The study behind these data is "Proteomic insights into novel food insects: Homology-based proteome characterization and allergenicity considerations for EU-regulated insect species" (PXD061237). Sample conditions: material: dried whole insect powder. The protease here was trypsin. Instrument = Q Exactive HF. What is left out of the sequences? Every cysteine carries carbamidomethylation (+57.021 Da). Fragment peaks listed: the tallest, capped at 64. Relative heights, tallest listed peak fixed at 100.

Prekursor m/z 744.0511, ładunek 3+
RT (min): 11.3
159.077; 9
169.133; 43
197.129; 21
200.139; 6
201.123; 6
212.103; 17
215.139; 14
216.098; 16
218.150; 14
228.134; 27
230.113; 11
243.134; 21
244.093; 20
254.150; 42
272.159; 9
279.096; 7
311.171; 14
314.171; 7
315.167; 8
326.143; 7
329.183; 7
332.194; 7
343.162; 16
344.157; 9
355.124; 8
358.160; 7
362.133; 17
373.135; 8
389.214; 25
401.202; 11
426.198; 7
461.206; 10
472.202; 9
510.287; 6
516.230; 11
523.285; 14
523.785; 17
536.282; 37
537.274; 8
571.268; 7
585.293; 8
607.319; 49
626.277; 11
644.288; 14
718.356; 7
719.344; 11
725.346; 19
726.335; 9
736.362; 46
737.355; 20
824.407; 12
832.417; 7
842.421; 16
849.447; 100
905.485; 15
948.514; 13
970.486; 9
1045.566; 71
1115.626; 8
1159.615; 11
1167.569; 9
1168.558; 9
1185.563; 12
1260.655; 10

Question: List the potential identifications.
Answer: GTLEDQVVQTNPVLEAFGNAK [99%]

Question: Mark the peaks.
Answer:
218.150 y2 +AK
332.194 y3 +N
389.214 y4 +G
536.282 y5 +F
607.319 y6 +A
736.362 y7 +E
849.447 y8 +L
948.514 y9 +V
1045.566 y10 +P
523.285 y10++
1159.615 y11 +N
1260.655 y12 +T
159.077 b2 +GT
272.159 b3 +L
401.202 b4 +E
516.230 b5 +D
644.288 b6 +Q
842.421 b8 +VV
970.486 b9 +Q
1185.563 b11 +TN
200.139 y2-H2O
201.123 y2-NH3
315.167 y3-NH3
718.356 y7-H2O
832.417 y8-NH3
254.150 b3-H2O
626.277 b6-H2O
725.346 b7-H2O
726.335 b7-NH3
824.407 b8-H2O
1167.569 b11-H2O
1168.558 b11-NH3
169.133 internal PV-CO
197.129 internal PV
212.103 internal NP
215.139 internal TL
216.098 internal TN
228.134 internal QV
230.113 internal QT
243.134 internal LE
244.093 internal DQ
311.171 internal NPV
314.171 internal LEA
326.143 internal QTN-H2O
329.183 internal VQT
343.162 internal DQV
344.157 internal QTN
355.124 internal EDQ-H2O
358.160 internal LED
373.135 internal EDQ
472.202 internal EDQV
523.785 y10++ isotope

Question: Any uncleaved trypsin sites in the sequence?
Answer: No.

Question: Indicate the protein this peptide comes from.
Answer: Myosin heavy chain isoform L (Mhc, A0A1B1NJ80, Locusta migratoria), residues 216 to 236.